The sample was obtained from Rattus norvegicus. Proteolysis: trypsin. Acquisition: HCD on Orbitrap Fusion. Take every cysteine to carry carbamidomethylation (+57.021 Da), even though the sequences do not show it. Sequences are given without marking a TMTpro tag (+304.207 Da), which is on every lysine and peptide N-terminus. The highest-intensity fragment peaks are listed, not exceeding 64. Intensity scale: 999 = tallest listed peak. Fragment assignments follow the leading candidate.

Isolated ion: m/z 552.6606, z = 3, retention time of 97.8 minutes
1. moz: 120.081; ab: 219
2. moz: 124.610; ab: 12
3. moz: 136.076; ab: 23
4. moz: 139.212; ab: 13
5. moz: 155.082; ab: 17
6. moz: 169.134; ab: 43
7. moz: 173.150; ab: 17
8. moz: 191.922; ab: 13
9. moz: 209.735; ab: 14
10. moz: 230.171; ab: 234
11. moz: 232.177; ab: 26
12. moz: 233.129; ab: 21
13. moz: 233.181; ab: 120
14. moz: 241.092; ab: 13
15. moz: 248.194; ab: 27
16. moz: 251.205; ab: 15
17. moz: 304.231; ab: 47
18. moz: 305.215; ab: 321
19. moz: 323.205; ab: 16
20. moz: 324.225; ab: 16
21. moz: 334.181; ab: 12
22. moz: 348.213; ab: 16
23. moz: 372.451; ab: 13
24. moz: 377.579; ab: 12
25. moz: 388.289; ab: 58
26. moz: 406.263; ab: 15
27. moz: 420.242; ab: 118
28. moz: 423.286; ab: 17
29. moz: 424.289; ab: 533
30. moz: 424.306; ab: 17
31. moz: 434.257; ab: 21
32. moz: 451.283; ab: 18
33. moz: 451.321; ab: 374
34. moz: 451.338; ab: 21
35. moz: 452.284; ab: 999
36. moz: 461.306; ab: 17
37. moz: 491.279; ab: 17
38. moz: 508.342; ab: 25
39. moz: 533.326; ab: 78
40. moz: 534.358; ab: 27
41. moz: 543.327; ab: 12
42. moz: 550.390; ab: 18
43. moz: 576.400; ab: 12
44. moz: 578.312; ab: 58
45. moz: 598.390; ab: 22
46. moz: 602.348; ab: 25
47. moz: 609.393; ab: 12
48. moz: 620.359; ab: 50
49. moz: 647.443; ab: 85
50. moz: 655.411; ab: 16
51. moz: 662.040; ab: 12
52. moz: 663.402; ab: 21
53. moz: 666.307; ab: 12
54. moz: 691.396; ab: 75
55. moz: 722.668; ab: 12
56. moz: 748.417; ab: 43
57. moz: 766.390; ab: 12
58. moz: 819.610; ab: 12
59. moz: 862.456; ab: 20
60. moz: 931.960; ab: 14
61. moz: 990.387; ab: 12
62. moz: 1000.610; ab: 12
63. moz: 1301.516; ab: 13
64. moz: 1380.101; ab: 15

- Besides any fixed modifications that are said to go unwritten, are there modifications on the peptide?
  No, none to report.

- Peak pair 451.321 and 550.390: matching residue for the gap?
  The two peaks differ by 99.069; this matches valine (V), residue mass 99.068.

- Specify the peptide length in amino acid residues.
  9 residues long.

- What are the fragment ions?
  451.321: y1 +K
550.390: y2 +V
647.443: y3 +P
324.225: y3++
420.242: b1 +D
533.326: b2 +I
620.359: b3 +S
748.417: b4 +Q
862.456: b5 +N
602.348: b3-H2O
120.081: imm(F)
305.215: tag ion

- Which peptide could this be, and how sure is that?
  {"DISQNFPVK": "99%"}